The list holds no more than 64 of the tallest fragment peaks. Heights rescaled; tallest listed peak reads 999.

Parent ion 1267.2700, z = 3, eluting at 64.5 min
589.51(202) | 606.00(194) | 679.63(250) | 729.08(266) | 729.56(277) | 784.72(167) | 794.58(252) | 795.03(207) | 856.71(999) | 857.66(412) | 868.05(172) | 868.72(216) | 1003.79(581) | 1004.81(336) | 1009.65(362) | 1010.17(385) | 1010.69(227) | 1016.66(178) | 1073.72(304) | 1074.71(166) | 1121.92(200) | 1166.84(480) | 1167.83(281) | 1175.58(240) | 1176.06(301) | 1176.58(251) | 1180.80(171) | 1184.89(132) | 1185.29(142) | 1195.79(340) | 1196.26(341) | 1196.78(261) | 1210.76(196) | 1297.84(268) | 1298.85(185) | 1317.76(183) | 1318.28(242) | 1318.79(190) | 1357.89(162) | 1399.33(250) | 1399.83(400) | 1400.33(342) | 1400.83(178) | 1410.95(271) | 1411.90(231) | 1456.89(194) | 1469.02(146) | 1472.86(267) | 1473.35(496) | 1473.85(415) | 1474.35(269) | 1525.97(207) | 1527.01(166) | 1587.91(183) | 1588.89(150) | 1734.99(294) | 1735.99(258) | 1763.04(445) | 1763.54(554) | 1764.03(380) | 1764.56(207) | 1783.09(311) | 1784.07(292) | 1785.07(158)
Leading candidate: [TMT6plex]-DEDAENLGHFVMFPAN[Deamidated]GSIDLMYFPYYGK[TMT6plex], 0.90
PTMs: a TMT 6/10/11-plex tag on the N-terminus, deamidation on N16 and a TMT 6/10/11-plex tag on K29; Monoisotopic mass: 3798.7992 Da; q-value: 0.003; Observed mass: 3798.788 Da; Order not shown by the fragments: D1-D3, A4-L7, P14-N16, G17-I19, P25-K29
Peak labels: b3 589.51, b9(2+) 606.00, b10(2+) 679.63, b11(2+) 729.08, b12(2+) 794.58, y5 856.71, y5 M+1 857.66, b13(2+) 868.05, y6 1003.79, y6 M+1 1004.81, b16(2+) 1009.65, b7 1016.66, b8 1073.72, b8 M+1 1074.71, y7 1166.84, y7 M+1 1167.83, b20(2+) 1195.79, b9 1210.76, y8 1297.84, y8 M+1 1298.85, b22(2+) 1317.76, b10 1357.89, b23(2+) 1399.33, y9 1410.95, y9 M+1 1411.90, b11 1456.89, b24(2+) 1472.86, y10 1525.97, y10 M+1 1527.01, b12 1587.91, b12 M+1 1588.89, b13 1734.99, b13 M+1 1735.99, y13 1783.09, y13 M+1 1784.07

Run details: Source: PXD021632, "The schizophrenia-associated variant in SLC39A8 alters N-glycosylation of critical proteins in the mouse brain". Sample details: organism: Mus musculus; material: cerebral cortex; time: adult; extract: N-glycopeptides (HILIC and multi-lectin enrichment, PNGase F deglycosylated); fraction: 11. The peptides come from proteins digested with trypsin. Spectra from Orbitrap Fusion Lumos, fragmentation method CID. Fragment masses are of low resolution, good to about 0.5 m/z.